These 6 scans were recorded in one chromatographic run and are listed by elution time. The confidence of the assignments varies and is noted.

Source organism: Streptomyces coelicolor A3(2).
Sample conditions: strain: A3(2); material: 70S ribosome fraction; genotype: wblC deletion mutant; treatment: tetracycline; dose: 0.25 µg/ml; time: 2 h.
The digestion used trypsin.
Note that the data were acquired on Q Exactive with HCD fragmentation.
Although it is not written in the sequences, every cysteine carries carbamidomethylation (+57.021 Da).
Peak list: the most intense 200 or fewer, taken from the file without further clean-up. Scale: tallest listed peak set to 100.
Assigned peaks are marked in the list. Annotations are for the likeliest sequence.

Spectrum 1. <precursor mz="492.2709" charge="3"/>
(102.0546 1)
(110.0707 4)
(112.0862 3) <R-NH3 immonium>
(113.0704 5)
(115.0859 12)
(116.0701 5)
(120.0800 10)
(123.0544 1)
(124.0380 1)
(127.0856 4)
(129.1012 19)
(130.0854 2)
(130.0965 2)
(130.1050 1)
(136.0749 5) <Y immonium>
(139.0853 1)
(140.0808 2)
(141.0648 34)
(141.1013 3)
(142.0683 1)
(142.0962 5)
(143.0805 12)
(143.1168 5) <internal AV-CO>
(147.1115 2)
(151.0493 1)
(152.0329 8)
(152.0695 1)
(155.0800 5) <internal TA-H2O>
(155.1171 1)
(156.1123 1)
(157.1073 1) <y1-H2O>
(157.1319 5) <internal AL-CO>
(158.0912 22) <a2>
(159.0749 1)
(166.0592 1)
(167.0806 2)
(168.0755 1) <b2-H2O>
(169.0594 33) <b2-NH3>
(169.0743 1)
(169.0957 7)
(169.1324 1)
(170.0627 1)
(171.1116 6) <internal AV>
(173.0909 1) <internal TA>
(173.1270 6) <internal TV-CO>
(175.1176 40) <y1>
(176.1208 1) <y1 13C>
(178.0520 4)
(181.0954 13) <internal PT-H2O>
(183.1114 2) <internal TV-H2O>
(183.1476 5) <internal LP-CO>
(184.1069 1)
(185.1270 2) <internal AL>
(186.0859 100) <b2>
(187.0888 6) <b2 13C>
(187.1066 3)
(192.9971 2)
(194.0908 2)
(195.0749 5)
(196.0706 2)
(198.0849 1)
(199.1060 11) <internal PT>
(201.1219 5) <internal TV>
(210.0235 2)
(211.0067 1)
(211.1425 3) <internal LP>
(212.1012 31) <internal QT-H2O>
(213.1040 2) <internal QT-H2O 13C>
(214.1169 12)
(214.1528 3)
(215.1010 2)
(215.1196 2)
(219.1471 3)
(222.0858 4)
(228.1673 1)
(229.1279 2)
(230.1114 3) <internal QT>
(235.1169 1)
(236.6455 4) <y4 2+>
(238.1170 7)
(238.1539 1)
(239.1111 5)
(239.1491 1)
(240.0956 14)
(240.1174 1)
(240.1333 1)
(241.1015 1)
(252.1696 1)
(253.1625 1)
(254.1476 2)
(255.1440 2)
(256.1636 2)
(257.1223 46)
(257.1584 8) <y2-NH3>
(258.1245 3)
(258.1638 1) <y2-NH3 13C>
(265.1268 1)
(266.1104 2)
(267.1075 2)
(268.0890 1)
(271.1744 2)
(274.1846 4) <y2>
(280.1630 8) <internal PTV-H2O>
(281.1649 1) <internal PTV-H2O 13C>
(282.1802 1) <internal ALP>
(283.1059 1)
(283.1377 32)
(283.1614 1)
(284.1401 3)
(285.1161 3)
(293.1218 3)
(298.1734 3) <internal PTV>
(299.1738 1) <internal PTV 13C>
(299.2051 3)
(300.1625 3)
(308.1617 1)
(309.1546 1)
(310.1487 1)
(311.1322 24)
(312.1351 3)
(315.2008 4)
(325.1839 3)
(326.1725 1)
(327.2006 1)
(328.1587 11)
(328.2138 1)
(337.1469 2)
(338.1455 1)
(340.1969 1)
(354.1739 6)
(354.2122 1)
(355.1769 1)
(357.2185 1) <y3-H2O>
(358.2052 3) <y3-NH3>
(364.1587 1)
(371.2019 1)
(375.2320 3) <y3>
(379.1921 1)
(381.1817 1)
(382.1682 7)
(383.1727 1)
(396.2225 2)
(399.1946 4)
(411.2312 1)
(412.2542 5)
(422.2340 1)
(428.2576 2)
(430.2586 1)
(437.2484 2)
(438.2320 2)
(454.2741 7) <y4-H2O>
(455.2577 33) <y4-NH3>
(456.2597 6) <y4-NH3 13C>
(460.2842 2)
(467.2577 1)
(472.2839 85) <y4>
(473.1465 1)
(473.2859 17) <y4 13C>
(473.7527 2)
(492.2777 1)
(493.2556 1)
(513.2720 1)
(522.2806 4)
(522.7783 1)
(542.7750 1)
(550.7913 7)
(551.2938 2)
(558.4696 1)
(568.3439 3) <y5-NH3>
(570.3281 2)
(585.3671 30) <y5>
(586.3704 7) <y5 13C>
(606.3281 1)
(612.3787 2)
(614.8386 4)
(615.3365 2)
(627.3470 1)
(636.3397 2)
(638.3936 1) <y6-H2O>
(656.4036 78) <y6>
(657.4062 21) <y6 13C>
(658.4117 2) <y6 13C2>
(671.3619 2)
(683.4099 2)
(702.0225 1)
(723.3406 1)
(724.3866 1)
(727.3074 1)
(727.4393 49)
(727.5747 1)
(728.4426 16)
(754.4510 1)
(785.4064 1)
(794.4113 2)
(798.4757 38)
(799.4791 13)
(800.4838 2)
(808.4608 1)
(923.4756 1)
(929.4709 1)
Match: NAYAQTAVALPTVR
ID confidence: uncertain, 55%
Close rivals: anything else - uncertain, 45%
Observed mass: 1473.791 Da

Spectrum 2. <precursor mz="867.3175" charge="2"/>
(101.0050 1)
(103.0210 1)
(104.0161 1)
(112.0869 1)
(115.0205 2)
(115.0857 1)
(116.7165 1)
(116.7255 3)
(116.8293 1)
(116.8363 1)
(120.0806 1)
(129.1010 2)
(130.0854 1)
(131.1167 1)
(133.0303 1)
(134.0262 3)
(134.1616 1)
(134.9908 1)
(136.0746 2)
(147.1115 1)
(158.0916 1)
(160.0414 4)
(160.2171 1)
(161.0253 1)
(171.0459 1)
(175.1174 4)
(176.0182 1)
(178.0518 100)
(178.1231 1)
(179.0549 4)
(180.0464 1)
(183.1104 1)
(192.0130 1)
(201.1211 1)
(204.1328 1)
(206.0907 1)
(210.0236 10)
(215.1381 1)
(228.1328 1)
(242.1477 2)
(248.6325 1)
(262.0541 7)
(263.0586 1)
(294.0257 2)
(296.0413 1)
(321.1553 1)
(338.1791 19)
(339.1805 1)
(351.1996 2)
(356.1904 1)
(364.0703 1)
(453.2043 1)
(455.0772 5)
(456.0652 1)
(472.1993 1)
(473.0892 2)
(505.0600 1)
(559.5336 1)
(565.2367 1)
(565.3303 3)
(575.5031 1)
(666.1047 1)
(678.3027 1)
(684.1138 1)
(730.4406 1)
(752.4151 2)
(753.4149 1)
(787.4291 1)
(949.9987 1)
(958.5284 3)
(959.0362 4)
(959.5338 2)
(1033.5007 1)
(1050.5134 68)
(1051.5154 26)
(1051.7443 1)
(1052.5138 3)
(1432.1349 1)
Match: unidentified
Observed mass: 1732.620 Da

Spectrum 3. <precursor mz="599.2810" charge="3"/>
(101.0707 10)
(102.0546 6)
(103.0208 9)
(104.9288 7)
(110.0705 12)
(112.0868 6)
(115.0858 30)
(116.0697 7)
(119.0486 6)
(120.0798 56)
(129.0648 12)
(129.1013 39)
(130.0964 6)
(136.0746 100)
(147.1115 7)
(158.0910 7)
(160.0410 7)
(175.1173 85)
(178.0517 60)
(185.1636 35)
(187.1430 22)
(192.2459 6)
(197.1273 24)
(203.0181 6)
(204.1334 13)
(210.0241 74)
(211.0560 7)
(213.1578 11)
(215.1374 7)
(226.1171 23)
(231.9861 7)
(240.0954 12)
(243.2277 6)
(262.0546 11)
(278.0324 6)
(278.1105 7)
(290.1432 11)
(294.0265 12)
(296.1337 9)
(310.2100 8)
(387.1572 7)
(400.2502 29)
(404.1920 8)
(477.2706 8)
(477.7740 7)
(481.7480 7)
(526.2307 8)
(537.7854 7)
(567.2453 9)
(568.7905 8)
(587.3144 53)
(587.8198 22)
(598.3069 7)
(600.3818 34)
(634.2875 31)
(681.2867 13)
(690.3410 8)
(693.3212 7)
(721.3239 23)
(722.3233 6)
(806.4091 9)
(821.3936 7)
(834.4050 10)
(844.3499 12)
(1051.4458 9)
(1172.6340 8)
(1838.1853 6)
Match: no peptide assigned
Observed mass: 1794.821 Da

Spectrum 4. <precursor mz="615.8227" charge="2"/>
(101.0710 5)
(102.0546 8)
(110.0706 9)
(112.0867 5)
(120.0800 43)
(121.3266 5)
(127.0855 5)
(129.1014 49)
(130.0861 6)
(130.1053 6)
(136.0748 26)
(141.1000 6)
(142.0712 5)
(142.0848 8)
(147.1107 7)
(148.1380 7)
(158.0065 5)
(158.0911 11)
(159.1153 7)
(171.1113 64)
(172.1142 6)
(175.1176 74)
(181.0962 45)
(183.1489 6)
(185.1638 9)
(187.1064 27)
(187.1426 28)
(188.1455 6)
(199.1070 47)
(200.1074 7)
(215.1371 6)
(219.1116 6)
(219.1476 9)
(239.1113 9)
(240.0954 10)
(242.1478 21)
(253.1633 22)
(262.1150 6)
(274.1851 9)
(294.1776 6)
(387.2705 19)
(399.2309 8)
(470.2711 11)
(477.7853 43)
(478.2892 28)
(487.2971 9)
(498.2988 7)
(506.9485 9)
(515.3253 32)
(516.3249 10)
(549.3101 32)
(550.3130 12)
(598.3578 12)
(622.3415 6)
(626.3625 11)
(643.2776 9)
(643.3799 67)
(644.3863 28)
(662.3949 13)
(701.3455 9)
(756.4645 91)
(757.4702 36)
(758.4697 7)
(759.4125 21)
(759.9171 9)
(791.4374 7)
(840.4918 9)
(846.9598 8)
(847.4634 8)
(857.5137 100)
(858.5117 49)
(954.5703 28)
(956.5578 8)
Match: unassigned
Observed mass: 1229.631 Da

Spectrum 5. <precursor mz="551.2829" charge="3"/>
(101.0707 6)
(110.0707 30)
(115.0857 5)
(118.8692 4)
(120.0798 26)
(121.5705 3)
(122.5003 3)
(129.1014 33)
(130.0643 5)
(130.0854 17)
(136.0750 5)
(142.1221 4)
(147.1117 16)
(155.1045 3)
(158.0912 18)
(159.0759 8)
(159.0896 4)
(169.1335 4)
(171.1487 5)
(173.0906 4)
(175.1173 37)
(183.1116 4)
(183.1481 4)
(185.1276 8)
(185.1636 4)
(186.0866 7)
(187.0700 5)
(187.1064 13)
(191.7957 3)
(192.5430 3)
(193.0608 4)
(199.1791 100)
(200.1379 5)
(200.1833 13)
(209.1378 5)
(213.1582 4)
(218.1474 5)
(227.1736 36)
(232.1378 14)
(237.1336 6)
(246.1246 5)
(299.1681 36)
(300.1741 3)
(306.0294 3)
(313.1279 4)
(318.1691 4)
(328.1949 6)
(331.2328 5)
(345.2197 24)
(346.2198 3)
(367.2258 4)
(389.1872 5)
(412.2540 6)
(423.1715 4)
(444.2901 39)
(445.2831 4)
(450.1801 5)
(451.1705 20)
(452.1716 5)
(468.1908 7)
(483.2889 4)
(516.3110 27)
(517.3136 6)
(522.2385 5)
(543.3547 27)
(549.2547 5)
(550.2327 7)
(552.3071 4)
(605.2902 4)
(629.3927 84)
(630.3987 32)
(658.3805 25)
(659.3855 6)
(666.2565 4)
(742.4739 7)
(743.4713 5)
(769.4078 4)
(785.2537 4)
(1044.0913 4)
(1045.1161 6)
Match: none found
Observed mass: 1650.827 Da

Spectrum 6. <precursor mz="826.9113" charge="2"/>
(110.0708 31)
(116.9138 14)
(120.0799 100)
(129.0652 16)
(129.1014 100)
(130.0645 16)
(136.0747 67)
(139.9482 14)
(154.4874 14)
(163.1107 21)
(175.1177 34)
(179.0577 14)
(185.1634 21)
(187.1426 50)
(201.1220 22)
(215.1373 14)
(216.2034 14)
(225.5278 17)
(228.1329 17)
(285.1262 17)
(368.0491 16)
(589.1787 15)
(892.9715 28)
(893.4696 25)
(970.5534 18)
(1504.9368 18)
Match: no confident match
Observed mass: 1651.808 Da